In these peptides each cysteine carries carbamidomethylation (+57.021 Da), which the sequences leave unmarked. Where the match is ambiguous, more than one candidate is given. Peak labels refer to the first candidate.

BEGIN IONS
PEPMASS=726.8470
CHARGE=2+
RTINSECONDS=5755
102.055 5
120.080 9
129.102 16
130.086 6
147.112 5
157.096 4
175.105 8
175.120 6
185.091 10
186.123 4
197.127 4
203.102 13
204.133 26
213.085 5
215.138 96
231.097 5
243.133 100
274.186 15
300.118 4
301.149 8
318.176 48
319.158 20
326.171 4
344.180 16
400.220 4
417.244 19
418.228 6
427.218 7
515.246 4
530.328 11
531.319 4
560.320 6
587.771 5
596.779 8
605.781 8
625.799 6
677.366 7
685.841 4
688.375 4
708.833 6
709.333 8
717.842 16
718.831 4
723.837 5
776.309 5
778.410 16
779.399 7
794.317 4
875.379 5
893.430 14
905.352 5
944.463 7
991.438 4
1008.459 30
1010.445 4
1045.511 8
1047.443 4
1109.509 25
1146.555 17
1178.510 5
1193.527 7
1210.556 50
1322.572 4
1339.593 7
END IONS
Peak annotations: 147.112 -> y(1), 204.133 -> y(2), 318.176 -> y(3), 417.244 -> y(4), 530.328 -> y(5), 677.366 -> y(6), 778.410 -> y(7), 893.430 -> y(8), 1008.459 -> y(9), 1109.509 -> y(10), 1210.556 -> y(11), 605.781 -> y(11)++, 1339.593 -> y(12), 243.133 -> b(2), 344.180 -> b(3), 129.102 -> y(1)-H2O, 130.086 -> y(1)-NH3, 186.123 -> y(2)-H2O, 301.149 -> y(3)-NH3, 400.220 -> y(4)-NH3, 944.463 -> y(9)-CH4SO, 991.438 -> y(9)-NH3, 1045.511 -> y(10)-CH4SO, 1146.555 -> y(11)-CH4SO, 1193.527 -> y(11)-NH3, 596.779 -> y(11)-H2O++, 1322.572 -> y(12)-NH3, 326.171 -> b(3)-H2O, 427.218 -> b(4)-H2O, 905.352 -> b(8)-H2O, 215.138 -> a(2), 717.842 -> p-H2O++, 175.105 -> internal-TT-CO, 185.091 -> internal-TT-H2O, 203.102 -> internal-TT, 213.085 -> internal-ET-H2O, 231.097 -> internal-ET, 102.055 -> E immonium
Hits:
* IETTDDTM(ox)LVNGK: almost certain, 99%
Formula: C59H101N15O25S
Precursor mass error: -1.3 ppm
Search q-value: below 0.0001

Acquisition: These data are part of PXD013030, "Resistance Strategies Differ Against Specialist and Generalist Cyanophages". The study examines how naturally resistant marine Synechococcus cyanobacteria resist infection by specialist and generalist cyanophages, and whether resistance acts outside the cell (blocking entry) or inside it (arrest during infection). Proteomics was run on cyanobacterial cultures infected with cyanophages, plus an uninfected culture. Cleaved with trypsin. Instrument: Q Exactive; fragmentation: HCD.